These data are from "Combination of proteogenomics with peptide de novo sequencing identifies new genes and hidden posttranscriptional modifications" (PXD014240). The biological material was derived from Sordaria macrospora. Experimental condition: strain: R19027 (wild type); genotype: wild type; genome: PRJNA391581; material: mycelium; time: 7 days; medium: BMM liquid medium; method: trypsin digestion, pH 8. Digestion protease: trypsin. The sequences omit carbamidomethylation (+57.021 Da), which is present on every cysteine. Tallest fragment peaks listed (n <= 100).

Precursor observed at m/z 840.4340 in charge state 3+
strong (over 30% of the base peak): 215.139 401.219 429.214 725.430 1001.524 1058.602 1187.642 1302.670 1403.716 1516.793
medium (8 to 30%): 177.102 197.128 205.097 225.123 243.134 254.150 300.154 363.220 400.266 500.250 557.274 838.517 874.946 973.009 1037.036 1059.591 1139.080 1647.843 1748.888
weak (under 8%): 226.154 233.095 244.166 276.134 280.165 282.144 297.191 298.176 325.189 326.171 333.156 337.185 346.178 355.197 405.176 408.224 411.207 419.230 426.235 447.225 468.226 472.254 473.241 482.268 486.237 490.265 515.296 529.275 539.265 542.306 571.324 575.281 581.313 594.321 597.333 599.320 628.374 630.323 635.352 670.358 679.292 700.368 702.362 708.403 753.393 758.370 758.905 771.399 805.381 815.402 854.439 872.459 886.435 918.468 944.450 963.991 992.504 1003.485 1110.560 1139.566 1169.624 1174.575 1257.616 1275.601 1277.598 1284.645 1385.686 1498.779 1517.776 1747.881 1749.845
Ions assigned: GF-CO internal 177.102 | PV internal 197.128 | GF internal 205.097 | a2 215.139 | b2-H2O 225.123 | y2-H2O 226.154 | TM internal 233.095 | b2 243.134 | y2 244.166 | GPV internal 254.150 | GFA internal 276.134 | PVT-H2O internal 280.165 | b3-H2O 282.144 | PVT internal 298.176 | b3 300.154 | AGPV internal 325.189 | PID internal 326.171 | GFAG internal 333.156 | TMI internal 346.178 | GPVT internal 355.197 | y6++ 363.220 | y3 400.266 | a4 419.230 | b4-H2O 429.214 | b4 447.225 | b5-H2O 500.250 | y4 515.296 | b6-H2O 557.274 | b6 575.281 | y10++ 594.321 | y5 628.374 | y12++ 702.362 | y6-NH3 708.403 | y6 725.430 | b8-H2O 753.393 | y13++ 758.905 | b8 771.399 | y7 838.517 | b9-H2O 854.439 | b9 872.459 | y15++ 874.946 | y17-H2O++ 963.991 | y17++ 973.009 | y18-H2O++ 992.504 | y18++ 1001.524 | b10 1003.485 | y19++ 1037.036 | y9 1058.602 | y20++ 1110.560 | y21++ 1139.080 | y10-H2O 1169.624 | y10 1187.642 | y11-H2O 1284.645 | y11 1302.670 | y12 1403.716 | y13-H2O 1498.779 | y13 1516.793 | y14 1647.843 | y15 1748.888
Likeliest peptide: ELGFAGPVTMITN(+0.98)EGYLPIDRPK (99%)
PTMs: deamidation on N13 | Molecular formula: C114H179N27O35S | Calculated monoisotopic mass: 2518.2778 Da | Precursor error: +1.0 ppm | Bonds covered: 18 of 22 | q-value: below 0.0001 | Protein: Rieske domain-containing protein (SMACR_09295, A0A8S9A1D5) | Taxon: Sordaria macrospora | Precursor neutral mass: 2518.280 Da